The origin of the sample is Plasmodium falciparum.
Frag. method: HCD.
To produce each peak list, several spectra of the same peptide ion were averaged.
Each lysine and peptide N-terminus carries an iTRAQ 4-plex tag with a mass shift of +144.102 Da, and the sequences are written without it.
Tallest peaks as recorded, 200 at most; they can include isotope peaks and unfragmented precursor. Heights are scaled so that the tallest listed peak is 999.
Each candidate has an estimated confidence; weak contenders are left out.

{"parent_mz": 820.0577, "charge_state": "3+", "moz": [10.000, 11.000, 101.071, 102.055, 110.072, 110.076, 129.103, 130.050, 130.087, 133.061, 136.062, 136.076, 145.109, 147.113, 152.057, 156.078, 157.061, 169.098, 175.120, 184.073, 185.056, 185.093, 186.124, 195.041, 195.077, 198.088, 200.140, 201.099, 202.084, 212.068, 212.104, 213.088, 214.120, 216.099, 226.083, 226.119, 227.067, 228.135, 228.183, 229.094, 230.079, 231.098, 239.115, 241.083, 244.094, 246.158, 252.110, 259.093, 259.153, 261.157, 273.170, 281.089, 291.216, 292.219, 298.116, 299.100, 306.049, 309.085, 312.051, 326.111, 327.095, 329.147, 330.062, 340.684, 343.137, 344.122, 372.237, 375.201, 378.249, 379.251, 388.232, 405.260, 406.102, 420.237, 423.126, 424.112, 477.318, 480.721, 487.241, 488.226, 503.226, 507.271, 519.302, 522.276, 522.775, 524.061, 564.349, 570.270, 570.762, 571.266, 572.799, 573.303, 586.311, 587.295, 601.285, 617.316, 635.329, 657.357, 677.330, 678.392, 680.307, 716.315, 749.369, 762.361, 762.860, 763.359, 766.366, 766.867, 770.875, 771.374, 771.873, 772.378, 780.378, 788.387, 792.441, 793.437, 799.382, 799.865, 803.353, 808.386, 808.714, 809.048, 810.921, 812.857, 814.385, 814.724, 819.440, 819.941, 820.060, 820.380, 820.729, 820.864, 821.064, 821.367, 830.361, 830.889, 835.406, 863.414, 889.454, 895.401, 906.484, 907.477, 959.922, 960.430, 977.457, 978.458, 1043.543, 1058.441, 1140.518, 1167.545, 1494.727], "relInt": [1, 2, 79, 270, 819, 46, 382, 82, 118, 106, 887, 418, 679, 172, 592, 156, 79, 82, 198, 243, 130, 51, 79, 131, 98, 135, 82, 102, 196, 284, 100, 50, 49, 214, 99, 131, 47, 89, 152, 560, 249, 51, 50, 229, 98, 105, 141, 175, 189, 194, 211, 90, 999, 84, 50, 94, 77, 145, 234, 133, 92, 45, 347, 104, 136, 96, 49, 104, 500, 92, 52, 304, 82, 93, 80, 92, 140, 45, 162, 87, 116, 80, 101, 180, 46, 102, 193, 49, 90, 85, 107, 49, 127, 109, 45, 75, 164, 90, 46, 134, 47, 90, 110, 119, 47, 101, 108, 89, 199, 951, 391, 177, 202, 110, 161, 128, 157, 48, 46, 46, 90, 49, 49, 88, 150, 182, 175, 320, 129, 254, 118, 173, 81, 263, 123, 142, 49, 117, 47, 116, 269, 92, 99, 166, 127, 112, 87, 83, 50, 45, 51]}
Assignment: QFSQNNNYSSTHNNNSVSK
Confidence: 99%
Other contenders: none close
PTMs: only the fixed ones
Calculated mass: 2457.1513 Da
Bond coverage: 17 of 18
Residues whose order the peaks leave open: none
Assignments: 101.071 imm(Q) | 110.072 imm(H) | 136.076 imm(Y) | 145.109 intact tag | 273.170 b1 | 291.216 y1 | 292.219 y1 isotope | 343.137 internal NNN | 378.249 y2 | 379.251 y2 isotope | 420.237 b2 | 477.318 y3 | 507.271 b3 | 522.276 y8^2+ | 522.775 y8^2+ isotope | 564.349 y4 | 572.799 y9^2+ | 573.303 y9^2+ isotope | 617.316 b4-H2O | 635.329 b4 | 678.392 y5 | 749.369 b5 | 792.441 y6 | 793.437 y6 isotope | 814.385 precursor-NH3^3+ | 814.724 precursor-NH3^3+ isotope | 820.060 precursor^3+ | 863.414 b6 | 889.454 y7-NH3 | 906.484 y7 | 907.477 y7 isotope | 960.430 b7-NH3 | 977.457 b7 | 978.458 b7 isotope | 1043.543 y8 | 1140.518 b8